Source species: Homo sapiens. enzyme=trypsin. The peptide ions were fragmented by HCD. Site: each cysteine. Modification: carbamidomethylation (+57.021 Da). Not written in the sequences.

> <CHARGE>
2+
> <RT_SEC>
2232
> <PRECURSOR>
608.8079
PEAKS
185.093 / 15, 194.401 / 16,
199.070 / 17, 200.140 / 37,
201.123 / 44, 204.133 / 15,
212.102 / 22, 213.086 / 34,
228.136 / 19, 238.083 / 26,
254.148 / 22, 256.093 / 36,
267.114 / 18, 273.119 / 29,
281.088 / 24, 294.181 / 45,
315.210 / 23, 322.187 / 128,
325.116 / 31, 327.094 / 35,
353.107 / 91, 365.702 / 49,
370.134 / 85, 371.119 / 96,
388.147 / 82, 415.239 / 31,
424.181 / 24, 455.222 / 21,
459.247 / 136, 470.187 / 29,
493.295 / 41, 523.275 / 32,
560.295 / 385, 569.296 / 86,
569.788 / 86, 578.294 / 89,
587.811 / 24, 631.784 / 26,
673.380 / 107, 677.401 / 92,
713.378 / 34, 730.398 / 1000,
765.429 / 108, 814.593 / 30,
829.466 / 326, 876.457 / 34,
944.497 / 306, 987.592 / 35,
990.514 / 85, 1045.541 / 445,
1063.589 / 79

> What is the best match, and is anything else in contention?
{"[+43.0058]-QTDVGITHFR": "99%"}

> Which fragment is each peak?
256.093,b2-NH3
273.119,b2
322.187,y2
365.702,y6++
370.134,b3-H2O
371.119,b3-NH3
388.147,b3
415.239,y7++
459.247,y3
470.187,b4-NH3
523.275,y9++
560.295,y4
673.380,y5
713.378,y6-NH3
730.398,y6
829.466,y7
944.497,y8
1045.541,y9

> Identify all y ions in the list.
y2, y3, y4, y5, y6, y7, y8 and y9.

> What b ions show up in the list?
b2 and b3.

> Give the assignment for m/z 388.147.
Peak m/z 388.147 -> b3: the first 3 residues (QTD), charge 1+.

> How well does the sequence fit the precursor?
The theoretical value, m/z 608.8071, yields a relative error of +1.3 ppm.